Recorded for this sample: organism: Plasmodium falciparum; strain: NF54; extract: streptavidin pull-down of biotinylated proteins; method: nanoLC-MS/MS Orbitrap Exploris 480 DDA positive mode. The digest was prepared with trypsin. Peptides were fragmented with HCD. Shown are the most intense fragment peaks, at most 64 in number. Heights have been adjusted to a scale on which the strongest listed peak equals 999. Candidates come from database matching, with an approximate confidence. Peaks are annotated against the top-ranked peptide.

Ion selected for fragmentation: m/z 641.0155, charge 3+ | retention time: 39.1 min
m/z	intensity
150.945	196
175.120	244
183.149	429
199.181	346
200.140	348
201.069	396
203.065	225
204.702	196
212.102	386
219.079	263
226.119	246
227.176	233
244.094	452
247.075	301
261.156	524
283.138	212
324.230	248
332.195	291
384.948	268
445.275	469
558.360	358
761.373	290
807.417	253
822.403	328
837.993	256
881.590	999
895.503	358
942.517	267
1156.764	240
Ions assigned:
261.156	y2 +NK
332.195	y3 +A
445.275	y4 +L
558.360	y5 +I
881.590	y8 +PII
1156.764	y10 +FK
837.993	y14++
895.503	y15++ +D
247.075	b2 +MD
219.079	a2
199.181	II-CO internal
227.176	II internal
244.094	NE internal
324.230	PII internal
Assignment: MDNEQFFKPIIILANK
Confidence: 99%
Formula: C89H141N21O24S; Calculated mass: 1920.0179 Da; Precursor mass error: +3.5 ppm; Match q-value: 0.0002; Neutral mass: 1920.025 Da